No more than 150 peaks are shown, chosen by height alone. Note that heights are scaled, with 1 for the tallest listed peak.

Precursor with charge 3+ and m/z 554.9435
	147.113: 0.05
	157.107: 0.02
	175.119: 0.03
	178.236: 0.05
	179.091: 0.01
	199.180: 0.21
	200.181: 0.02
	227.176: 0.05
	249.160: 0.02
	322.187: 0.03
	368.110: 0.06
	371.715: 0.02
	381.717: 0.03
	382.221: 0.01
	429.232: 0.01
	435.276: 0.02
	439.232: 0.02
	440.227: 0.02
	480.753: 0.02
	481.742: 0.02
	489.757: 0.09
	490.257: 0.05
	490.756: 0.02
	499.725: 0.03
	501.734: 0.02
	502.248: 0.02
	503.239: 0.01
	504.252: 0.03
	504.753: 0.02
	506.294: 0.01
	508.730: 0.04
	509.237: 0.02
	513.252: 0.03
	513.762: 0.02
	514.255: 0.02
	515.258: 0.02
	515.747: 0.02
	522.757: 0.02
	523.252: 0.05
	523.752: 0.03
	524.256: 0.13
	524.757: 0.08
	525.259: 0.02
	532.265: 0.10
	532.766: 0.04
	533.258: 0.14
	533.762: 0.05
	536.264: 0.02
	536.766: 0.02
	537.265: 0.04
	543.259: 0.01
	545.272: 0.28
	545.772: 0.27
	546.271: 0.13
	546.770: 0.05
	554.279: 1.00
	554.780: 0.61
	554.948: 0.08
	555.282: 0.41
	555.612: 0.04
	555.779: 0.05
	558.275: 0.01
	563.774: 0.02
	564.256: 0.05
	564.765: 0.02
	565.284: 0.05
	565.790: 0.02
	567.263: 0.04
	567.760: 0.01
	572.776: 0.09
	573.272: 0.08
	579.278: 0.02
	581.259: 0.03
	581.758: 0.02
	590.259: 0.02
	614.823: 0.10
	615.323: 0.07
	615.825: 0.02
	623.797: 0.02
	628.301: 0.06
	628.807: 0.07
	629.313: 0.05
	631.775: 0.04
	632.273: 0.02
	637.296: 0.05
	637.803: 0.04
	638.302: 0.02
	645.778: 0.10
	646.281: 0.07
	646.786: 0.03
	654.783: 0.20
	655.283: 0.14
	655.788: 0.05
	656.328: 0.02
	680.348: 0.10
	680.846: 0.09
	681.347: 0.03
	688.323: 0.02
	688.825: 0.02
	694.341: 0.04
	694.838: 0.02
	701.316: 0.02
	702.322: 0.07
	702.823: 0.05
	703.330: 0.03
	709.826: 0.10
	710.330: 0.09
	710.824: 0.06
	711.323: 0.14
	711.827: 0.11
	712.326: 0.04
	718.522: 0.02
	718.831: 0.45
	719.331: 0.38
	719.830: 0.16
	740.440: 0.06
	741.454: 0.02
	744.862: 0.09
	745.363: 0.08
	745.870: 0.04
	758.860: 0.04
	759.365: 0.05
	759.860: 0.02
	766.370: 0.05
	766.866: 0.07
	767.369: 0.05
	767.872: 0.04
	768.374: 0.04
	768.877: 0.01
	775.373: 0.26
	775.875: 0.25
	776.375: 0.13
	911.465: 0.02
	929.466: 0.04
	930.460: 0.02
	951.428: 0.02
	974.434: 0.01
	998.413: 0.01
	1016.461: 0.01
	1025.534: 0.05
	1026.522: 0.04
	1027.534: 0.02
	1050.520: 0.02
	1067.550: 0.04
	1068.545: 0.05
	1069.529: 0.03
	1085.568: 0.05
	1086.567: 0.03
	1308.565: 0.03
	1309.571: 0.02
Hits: unidentified
Observed mass: 1661.809 Da

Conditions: The sample comes from Pyropia haitanensis. Experimental condition: material: thalli; treatment: desiccation to 5% relative water content. Digestion of the proteins employed trypsin. Fragment spectra were generated by HCD and measured on Orbitrap Fusion Lumos.